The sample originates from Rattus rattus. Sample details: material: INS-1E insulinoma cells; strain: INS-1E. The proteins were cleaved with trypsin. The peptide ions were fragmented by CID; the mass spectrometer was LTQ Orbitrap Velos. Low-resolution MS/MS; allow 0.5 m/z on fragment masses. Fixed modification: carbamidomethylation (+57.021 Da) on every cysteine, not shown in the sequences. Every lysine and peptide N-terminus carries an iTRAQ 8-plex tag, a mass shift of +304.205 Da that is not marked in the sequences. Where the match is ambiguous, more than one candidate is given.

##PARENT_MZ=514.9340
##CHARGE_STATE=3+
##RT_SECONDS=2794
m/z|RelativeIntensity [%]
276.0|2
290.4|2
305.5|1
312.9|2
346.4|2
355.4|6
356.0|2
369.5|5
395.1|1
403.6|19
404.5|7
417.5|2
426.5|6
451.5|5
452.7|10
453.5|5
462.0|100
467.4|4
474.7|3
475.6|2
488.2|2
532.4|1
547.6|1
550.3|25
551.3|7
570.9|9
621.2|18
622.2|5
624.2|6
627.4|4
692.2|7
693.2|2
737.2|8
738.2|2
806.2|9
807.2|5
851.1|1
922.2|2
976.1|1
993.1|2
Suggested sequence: M[Oxidation]DGINAAFLDR
ID confidence: 0.99
Lower-ranked matches: n/a
Formula: C59[13C]7H107N18[15N]O21S
Intensity explained: 78%
Cleavages seen: 7 of 10
Protein match: Endonuclease/exonuclease/phosphatase family domain-containing protein 1 (Eepd1, Q5XI74)
Location: 180-190
Observed mass: 1541.780 Da
Order taken from the database: M1-G3, D10-R11
Assignments: 403.6 y7^2, 452.7 b6-H2O^2, 462.0 b6^2, 550.3 y4, 551.3 y4+i, 570.9 b8^2, 621.2 y5, 622.2 y5+i, 624.2 b3, 627.4 b9^2, 692.2 y6, 693.2 y6+i, 737.2 b4, 738.2 b4+i, 806.2 y7, 807.2 y7+i